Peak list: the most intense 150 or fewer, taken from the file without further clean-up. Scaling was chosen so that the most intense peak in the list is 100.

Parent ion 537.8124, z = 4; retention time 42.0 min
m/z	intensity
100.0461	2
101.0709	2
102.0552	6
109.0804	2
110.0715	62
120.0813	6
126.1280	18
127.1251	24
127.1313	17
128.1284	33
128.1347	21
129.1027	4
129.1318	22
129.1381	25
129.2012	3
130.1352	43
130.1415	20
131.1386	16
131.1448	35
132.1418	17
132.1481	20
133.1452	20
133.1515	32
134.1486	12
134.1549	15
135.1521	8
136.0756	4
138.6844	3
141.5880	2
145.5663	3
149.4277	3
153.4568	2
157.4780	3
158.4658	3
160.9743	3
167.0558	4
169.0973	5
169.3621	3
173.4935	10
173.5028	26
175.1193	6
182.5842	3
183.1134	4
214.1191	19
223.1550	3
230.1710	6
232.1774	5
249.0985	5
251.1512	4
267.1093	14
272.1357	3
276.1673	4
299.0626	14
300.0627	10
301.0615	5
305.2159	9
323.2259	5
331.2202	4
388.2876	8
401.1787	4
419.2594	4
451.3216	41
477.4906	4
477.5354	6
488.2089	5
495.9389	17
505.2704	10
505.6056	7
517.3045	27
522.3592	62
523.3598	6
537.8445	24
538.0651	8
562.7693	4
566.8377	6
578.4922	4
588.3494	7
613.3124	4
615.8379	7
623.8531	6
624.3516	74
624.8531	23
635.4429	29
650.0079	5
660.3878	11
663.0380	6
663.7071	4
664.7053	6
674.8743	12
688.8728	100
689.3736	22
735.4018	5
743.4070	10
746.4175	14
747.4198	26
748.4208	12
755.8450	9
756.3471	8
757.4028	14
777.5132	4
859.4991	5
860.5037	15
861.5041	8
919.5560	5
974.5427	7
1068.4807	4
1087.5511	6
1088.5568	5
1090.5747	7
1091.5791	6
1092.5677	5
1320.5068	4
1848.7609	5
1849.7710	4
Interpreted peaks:
451.32: y1 +K[+304.2071]
522.36: y2 +A
635.44: y3 +L
272.14: b2 +RD
401.18: b3 +E
488.21: b4 +S
517.30: b6²⁺ +LK[+304.2071]
566.84: b7²⁺ +V
624.35: b8²⁺ +D
688.87: b9²⁺ +E
757.40: b10²⁺ +H
505.27: b10³⁺
615.84: b8-NH3²⁺
223.16: int(HL-CO)
249.10: int(EH-H2O)
251.15: int(HL)
267.11: int(EH)
102.06: immonium E
110.07: immonium H
305.22: whole tag
126.13: reporter ion
127.13: reporter ion
127.13: reporter ion
128.13: reporter ion
128.13: reporter ion
129.13: reporter ion
129.14: reporter ion
130.14: reporter ion
130.14: reporter ion
131.14: reporter ion
131.14: reporter ion
132.14: reporter ion
132.15: reporter ion
133.15: reporter ion
133.15: reporter ion
134.15: reporter ion
134.15: reporter ion
135.15: reporter ion
505.61: b10³⁺+i
523.36: y2+i
624.85: b8²⁺+i
689.37: b9²⁺+i
Interpretation: RDESLK[+304.2071]VDEHLAK[+304.2071]
Reliability: very high
Modified residues: a TMTpro tag on K6 and a TMTpro tag on K13 | Mass error: +0.4 ppm | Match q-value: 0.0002 | Observed mass: 2147.220 Da | Residues whose order the peaks leave open: R1-D2, L5-K6

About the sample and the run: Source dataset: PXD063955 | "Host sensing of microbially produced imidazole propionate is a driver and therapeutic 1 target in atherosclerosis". Derived from Mus musculus. Enzyme: trypsin. Fragmentation was carried out by HCD, with Orbitrap Fusion as the instrument.